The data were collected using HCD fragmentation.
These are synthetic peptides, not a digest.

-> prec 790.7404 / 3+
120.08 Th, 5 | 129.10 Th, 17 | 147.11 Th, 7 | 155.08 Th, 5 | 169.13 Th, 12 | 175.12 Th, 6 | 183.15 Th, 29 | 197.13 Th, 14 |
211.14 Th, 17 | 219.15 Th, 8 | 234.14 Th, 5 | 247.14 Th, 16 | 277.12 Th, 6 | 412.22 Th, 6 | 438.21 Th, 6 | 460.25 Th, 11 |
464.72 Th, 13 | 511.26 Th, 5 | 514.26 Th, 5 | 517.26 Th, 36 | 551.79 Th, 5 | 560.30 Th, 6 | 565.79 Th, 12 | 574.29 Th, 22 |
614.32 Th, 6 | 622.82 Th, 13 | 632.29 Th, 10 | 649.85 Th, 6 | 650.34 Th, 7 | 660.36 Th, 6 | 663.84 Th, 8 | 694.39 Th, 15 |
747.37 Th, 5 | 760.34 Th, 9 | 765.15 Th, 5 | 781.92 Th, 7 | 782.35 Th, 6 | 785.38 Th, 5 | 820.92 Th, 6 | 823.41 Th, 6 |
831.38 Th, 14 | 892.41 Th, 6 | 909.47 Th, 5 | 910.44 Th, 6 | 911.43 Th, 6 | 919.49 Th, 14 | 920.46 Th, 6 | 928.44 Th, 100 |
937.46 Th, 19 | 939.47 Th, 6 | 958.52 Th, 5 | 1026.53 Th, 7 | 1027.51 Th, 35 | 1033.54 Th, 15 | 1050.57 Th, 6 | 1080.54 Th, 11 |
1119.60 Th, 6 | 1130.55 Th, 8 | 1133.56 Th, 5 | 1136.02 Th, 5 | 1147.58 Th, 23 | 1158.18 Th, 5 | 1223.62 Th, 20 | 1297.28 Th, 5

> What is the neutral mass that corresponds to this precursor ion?
The m/z less the proton mass (1.00728), all multiplied by 3, is 2369.199 Da.

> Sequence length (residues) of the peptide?
It has 22 residues.

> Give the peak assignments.
y1 147.11; y5 517.26; y6 632.29; y7 760.34; y8 831.38; y9 928.44; y9++ 464.72; y10 1027.51; y10++ 514.26; y12 1223.62; y20++ 1080.54; b2 211.14; b6 694.39; b8 919.49; b9 1033.54; b10 1147.58; b10++ 574.29; b11++ 622.82; y1-H2O 129.10; y9-H2O 910.44; b10-NH3 1130.55; b10-NH3++ 565.79; b12-NH3++ 663.84; a2 183.15; a10 1119.60; int(GP) 155.08; int(PV-CO) 169.13; int(PV) 197.13

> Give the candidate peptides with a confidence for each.
PLPRTEPQNNPVVPAQDGPSEK - 0.99

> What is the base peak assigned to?
Identity of m/z 928.44: y9 - the last 9 residues (PAQDGPSEK), charge 1+.

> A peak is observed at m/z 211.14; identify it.
It is b2 at m/z 211.14: the first 2 residues (PL), charge 1+.

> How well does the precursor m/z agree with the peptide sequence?
Calculated m/z: 790.7398; error: +0.8 ppm.

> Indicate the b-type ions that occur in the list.
b2, b6, b8, b9, b10 and b11.